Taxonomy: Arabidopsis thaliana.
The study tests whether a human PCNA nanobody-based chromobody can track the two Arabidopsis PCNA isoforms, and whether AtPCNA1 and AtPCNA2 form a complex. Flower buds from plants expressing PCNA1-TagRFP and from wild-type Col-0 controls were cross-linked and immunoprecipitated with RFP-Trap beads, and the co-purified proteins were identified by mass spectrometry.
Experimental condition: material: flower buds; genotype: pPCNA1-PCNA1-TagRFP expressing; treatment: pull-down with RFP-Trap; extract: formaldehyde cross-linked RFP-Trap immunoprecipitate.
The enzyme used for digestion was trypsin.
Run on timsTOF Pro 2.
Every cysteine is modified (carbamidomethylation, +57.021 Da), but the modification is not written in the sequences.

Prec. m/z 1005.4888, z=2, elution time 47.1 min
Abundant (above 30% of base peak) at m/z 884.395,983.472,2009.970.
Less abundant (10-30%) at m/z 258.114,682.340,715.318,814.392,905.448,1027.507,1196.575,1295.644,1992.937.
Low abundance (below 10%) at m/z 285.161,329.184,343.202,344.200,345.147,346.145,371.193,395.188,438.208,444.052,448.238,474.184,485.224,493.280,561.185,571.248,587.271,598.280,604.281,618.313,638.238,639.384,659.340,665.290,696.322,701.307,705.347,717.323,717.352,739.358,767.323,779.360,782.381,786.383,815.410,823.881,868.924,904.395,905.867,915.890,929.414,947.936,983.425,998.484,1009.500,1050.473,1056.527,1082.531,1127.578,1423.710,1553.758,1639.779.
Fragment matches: 448.238 = y4+; 682.340 = y6+; 884.395 = y8+; 983.472 = y9+; 1082.531 = y10+; 1196.575 = y11+; 1295.644 = y12+; 1423.710 = y13+; 1639.779 = y15+; 905.448 = y17++; 371.193 = b4+; 587.271 = b6+; 715.318 = b7+; 814.392 = b8+; 1027.507 = b10+; 779.360 = y7-H2O+; 1009.500 = b10-H2O+; 2009.970 = prec+
Proposed peptide: AEGISEQVNVVSDAYEATK (99%)
Elemental formula: C85H136N22O34
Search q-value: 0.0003
Protein match: UDP-glucose 6-dehydrogenase 1 (UGD1, Q9FZE1)
Residues: 394-412
Neutral mass: 2008.963 Da
Residues the ladder does not order: A1-E2, G3-I4, S5-E6, S12-D13, A14-Y15, E16-K19